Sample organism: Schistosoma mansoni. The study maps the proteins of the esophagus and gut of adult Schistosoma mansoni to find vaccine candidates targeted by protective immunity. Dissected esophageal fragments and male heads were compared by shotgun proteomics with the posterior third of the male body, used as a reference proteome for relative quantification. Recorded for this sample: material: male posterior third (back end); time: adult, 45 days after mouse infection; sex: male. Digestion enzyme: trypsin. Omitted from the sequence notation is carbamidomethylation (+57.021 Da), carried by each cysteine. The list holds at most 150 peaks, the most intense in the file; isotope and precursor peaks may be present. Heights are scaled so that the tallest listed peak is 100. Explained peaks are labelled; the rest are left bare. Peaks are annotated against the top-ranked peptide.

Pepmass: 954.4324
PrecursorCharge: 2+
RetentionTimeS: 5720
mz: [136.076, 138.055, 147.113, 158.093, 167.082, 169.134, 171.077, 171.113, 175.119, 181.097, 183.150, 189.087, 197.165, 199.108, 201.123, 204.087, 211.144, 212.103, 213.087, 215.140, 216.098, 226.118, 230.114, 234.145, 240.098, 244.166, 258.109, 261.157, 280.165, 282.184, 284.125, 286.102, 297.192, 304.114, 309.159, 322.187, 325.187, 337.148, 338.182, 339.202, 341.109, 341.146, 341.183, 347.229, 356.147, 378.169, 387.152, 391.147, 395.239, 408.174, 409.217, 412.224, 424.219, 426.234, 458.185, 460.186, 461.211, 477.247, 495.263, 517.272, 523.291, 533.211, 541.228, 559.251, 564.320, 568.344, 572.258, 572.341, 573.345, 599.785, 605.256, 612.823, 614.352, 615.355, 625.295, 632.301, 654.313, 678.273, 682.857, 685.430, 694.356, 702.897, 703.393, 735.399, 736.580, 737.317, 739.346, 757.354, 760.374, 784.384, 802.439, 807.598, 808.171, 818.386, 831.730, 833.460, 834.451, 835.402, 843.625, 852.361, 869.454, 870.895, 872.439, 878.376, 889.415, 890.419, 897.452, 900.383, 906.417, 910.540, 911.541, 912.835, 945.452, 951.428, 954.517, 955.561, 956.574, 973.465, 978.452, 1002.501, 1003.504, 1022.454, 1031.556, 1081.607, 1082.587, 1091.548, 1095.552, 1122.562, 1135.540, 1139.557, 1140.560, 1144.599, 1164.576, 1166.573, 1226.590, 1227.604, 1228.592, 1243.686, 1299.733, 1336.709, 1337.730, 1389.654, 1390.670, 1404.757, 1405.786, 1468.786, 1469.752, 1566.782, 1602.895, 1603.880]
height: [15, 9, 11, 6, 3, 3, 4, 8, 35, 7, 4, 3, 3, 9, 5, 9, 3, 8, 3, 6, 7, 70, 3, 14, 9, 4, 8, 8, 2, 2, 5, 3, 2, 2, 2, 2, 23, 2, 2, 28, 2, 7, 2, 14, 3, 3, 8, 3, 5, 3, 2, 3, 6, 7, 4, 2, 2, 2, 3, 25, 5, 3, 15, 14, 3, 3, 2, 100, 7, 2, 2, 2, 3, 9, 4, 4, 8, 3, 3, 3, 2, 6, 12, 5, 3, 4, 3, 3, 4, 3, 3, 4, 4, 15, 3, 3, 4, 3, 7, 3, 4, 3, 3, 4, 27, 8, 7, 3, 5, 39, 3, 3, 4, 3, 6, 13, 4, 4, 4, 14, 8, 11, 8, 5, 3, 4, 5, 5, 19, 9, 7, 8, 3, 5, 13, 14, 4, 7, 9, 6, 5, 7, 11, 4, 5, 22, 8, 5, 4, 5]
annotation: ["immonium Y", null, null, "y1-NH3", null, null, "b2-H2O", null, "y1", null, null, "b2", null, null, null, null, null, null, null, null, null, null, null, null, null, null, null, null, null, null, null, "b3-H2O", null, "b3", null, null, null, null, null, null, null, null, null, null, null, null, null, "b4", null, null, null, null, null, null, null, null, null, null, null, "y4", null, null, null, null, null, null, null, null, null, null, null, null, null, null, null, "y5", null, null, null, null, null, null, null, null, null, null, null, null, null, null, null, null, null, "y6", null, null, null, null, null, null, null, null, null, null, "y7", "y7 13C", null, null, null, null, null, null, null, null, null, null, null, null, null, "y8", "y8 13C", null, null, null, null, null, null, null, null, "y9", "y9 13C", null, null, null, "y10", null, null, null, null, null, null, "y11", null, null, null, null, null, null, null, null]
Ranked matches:
1. STDSQYSHLAWDNLDR | 99%
Chemical formula: C81H118N24O30
Monoisotopic mass: 1906.8446 Da
Precursor mass error: +3.0 ppm
Observed mass: 1906.850 Da
Residues whose order the peaks leave open: S1-T2, N13-D15